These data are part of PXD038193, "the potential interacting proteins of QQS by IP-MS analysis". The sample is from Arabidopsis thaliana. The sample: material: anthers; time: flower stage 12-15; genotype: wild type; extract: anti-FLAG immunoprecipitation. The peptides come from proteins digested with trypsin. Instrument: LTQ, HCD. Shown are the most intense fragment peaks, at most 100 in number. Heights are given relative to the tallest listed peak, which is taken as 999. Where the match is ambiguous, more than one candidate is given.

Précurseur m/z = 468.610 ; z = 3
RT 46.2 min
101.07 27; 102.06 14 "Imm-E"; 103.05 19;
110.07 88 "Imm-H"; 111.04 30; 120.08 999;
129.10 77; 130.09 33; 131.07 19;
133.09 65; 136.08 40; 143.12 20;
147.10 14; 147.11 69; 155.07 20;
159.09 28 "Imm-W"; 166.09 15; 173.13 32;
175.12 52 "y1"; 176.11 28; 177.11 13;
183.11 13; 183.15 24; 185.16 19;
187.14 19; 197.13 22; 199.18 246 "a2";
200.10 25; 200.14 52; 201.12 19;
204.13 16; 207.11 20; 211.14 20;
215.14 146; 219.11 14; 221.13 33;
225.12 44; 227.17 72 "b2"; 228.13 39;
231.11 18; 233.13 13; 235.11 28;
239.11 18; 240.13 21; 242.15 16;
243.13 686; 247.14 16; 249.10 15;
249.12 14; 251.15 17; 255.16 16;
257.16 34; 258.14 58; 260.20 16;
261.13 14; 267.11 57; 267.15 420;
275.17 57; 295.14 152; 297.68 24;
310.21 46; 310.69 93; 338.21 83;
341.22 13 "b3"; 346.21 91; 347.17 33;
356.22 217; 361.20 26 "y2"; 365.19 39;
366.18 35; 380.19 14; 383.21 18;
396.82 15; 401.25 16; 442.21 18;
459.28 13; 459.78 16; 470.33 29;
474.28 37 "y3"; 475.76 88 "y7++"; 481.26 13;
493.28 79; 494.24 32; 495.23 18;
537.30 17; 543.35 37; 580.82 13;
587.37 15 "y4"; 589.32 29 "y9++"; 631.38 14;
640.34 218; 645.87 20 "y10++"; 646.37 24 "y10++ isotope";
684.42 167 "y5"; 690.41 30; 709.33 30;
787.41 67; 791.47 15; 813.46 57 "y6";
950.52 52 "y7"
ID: LINIHEPIIWR
P(correct): 99%
PTMs: none
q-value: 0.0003
Measured neutral mass: 1402.808 Da
Stretches of unproven order: none